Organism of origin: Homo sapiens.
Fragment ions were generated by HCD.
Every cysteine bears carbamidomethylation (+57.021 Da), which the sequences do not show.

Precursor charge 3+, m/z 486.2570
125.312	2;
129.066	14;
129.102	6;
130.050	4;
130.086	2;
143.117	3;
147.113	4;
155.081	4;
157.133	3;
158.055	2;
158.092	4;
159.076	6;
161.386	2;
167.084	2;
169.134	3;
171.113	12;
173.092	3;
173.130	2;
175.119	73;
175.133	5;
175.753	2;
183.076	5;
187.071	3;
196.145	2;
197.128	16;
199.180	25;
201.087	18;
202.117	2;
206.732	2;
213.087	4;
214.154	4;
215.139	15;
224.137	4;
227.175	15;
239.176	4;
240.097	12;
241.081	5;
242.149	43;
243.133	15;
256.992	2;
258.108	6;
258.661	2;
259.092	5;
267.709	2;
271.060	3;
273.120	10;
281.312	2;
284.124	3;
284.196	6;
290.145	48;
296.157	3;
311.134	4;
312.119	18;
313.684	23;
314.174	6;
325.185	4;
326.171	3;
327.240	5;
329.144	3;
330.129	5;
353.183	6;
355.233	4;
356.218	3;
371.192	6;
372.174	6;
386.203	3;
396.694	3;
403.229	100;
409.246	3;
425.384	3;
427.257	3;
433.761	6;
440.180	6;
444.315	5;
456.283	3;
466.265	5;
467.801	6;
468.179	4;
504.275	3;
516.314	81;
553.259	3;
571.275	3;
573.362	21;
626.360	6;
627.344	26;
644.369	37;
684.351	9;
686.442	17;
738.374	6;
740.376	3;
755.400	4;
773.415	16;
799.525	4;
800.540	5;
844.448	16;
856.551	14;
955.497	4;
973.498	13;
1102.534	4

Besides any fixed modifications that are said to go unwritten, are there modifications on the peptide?
No, none.

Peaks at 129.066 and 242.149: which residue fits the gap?
Observed 113.083, residue mass 113.084, matched to leucine or isoleucine (L/I).

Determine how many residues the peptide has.
Number of residues: 13.

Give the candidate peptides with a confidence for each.
GALLEEAEQLLDR
Confidence: 99%
Other possibilities: -

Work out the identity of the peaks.
y1: 175.119
y2: 290.145
y3: 403.229
y3++: 202.117
y4: 516.314
y4++: 258.661
y5: 644.369
y6: 773.415
y7: 844.448
y8: 973.498
y9: 1102.534
b2: 129.066
b3: 242.149
b4: 355.233
b7: 684.351
y1-NH3: 158.092
y2-NH3: 273.120
y3-NH3: 386.203
y5-H2O: 626.360
y5-NH3: 627.344
y5-H2O++: 313.684
y5-NH3++: 314.174
y6-H2O: 755.400
b3-H2O: 224.137
b5-H2O: 466.265
a3: 214.154
a4: 327.240
int(EA-CO): 173.092
int(EA-H2O): 183.076
int(LL-CO): 199.180
int(EA): 201.087
int(LE-CO): 215.139
int(LL): 227.175
int(EQ-H2O): 240.097
int(EE-H2O): 241.081
int(LE): 243.133
int(EQ): 258.108
int(EE): 259.092
int(AEQ-H2O): 311.134
int(EEA-H2O): 312.119
int(AEQ): 329.144
int(EEA): 330.129
int(EQL-H2O): 353.183
int(LLE): 356.218
int(EQL): 371.192
int(LEE): 372.174
int(ALLE): 427.257

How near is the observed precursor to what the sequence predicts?
Computed m/z 486.2596, giving -5.3 ppm error.

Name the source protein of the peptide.
T-complex protein 1 subunit epsilon (CCT5, P48643), residues 114 to 126.